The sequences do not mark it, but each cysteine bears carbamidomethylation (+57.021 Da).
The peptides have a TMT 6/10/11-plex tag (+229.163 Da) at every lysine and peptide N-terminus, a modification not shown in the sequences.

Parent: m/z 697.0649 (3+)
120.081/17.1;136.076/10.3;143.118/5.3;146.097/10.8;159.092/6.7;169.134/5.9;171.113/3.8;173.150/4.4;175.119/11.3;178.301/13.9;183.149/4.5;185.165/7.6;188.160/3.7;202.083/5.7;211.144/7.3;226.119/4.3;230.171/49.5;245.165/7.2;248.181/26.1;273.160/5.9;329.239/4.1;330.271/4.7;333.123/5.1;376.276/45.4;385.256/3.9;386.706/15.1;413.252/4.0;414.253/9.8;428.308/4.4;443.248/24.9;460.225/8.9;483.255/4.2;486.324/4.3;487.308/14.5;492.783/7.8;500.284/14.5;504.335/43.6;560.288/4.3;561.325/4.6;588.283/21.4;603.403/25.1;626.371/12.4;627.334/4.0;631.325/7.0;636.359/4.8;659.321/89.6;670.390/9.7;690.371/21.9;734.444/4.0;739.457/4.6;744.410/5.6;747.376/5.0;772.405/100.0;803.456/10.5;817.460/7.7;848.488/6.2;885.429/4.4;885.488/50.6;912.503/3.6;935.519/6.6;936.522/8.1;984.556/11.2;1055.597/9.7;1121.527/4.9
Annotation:
y1 +K 376.276
y2 +Q 504.335
y3 +V 603.403
y4 +M 734.444
y5 +N 848.488
y6 +S 935.519
b2 +DD 460.225
b4 +GA 588.283
b5 +A 659.321
b6 +I 772.405
b7 +L 885.488
b8 +V 984.556
b9 +A 1055.597
y2-H2O 486.324
y2-NH3 487.308
a4 560.288
a5 631.325
a6 744.410
internal VA-CO 143.118
internal VA 171.113
internal SN 202.083
internal SNM 333.123
tag ion 230.171
Rank 1: DDGAAILVAVSNMVQK
Confidence in the match: very strong, 99%
Next best: none found
Modifications: only the fixed ones | Error: +3.5 ppm | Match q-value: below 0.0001 | Protein match: NADH-ubiquinone oxidoreductase 75 kDa subunit, mitochondrial (Ndufs1, Q91VD9) | Residues: 484-499
Likely interfering peptide: M[Oxidation]ALELLTQEFGIPVER [z=3] - y1 175.119, y4 500.284, b3 561.325, y6 670.390, b4 690.371, b5 803.456, y7 817.460

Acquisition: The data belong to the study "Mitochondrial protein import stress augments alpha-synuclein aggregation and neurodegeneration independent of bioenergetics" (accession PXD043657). In terms of species, the sample is from Mus musculus. Sample conditions: material: spinal cord, Triton X-100 insoluble fraction; extract: 0.5% Triton X-100 insoluble fraction. The enzyme used for digestion was trypsin. Mass spectrometer used: Orbitrap Fusion Lumos.